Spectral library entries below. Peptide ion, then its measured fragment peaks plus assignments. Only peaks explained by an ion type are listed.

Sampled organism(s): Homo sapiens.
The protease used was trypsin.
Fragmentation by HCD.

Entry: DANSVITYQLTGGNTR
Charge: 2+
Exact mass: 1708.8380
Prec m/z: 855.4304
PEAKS
• 187.071 — 4 b2
• 216.097 — 8 internal NT
• 301.114 — 7 b3
• 370.135 — 20 b4-H2O
• 388.145 — 9 b4
• 447.230 — 7 y4
• 469.203 — 32 b5-H2O
• 487.215 — 22 b5
• 504.252 — 24 y5
• 582.293 — 4 b6-H2O
• 600.297 — 12 b6
• 605.299 — 28 y6
• 718.380 — 14 y7
• 846.395 — 100 b8-H2O
• 1009.509 — 27 y9
• 1110.552 — 54 y10
• 1206.605 — 4 b11
• 1223.639 — 64 y11
END
Posterior probability: 90%

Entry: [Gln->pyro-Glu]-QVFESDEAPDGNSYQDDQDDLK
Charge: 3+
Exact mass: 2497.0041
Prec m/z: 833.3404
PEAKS
• 120.081 — 100 Imm-F
• 129.102 — 8 y1-H2O
• 130.086 — 7 y1-NH3
• 136.076 — 15 Imm-Y
• 147.113 — 14 y1
• 201.087 — 5 internal EA
• 203.066 — 7 internal SD
• 213.087 — 7 internal PD
• 245.076 — 7 internal DE
• 249.123 — 5 internal FE-CO
• 260.197 — 30 y2
• 270.109 — 5 internal PDG
• 277.118 — 88 internal FE
• 314.098 — 5 internal ESD-H2O
• 316.114 — 8 internal DEA
• 330.181 — 7 a3
• 332.109 — 13 internal ESD
• 346.139 — 9 internal FES-H2O
• 358.176 — 40 b3
• 364.150 — 20 internal FES
• 375.223 — 11 y3
• 384.151 — 14 internal PDGN
• 403.146 — 12 internal SDEA
• 471.184 — 9 internal PDGNS
• 479.179 — 6 internal FESD
• 487.220 — 26 b4
• 490.250 — 12 y4
• 574.251 — 18 b5
• 601.283 — 6 y5-NH3
• 618.310 — 13 y5
• 671.272 — 6 b6-H2O
• 689.278 — 8 b6
• 733.336 — 18 y6
• 796.325 — 7 y14-H2O++
• 796.824 — 11 y14-NH3++
• 800.311 — 5 b7-H2O
• 805.334 — 31 y14++
• 805.835 — 34 y14++ isotope
• 818.319 — 13 b7
• 840.853 — 9 y15++
• 848.362 — 43 y7
• 871.353 — 6 b8-H2O
• 889.353 — 5 b8
• 958.415 — 6 y8-H2O
• 959.396 — 23 y8-NH3
• 976.421 — 27 y8
• 1139.488 — 17 y9
• 1226.518 — 9 y10
END
Posterior probability: 99%